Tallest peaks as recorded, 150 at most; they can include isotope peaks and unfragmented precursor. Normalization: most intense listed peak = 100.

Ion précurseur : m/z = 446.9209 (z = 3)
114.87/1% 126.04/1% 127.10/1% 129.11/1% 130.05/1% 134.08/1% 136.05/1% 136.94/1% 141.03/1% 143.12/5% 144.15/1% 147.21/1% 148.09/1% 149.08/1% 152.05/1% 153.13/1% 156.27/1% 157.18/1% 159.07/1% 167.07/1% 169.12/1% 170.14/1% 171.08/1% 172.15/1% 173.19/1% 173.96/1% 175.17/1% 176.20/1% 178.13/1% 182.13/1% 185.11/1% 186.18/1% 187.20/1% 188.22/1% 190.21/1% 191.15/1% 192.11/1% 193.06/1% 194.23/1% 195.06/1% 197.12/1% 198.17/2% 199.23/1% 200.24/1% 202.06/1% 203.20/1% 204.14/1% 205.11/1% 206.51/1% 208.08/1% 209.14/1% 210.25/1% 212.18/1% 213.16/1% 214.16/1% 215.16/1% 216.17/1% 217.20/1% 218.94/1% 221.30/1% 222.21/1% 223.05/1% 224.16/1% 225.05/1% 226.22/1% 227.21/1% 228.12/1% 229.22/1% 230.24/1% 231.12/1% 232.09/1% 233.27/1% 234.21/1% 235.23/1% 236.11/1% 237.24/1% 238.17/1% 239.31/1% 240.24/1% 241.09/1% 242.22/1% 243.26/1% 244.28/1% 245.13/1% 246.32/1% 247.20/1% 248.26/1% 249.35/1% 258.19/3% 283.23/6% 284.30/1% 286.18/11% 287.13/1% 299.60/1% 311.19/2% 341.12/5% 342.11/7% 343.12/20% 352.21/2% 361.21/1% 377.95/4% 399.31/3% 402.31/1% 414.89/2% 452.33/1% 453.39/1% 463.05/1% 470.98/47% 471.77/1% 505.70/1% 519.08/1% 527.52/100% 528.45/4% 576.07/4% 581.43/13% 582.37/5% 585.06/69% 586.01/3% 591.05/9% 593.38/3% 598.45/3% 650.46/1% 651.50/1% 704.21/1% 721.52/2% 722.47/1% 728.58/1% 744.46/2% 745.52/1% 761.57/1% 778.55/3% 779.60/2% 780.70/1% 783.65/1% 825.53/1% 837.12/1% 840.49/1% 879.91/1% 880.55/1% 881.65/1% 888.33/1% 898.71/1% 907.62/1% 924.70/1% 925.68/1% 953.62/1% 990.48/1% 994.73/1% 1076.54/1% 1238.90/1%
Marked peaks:
598.45: y5+
377.95: y6++ +R
470.98: y8++ +GE
527.52: y9++ +L
352.21: y9+++
585.06: y10++ +D
286.18: b2+ +(+57.02)-ID
399.31: b3+ +L
581.43: y5-NH3+
576.07: y10-H2O++
143.12: a1+
258.19: a2+
582.37: y5-NH3+ M+1
Candidate: (+57.02)-IDLGERPVVQR, 0.45; or ID(+57.02)LGERPVVQR, 0.30

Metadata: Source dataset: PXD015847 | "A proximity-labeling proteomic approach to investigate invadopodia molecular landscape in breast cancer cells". The sample was prepared from Homo sapiens. Experimental condition: strain: MDA-MB-231; material: cells; extract: avidin pulldown of biotinylated proteins. The proteins underwent trypsin digestion. The mass spectrometer was LTQ Orbitrap Velos. Fragment masses are of low resolution, good to about 0.5 m/z.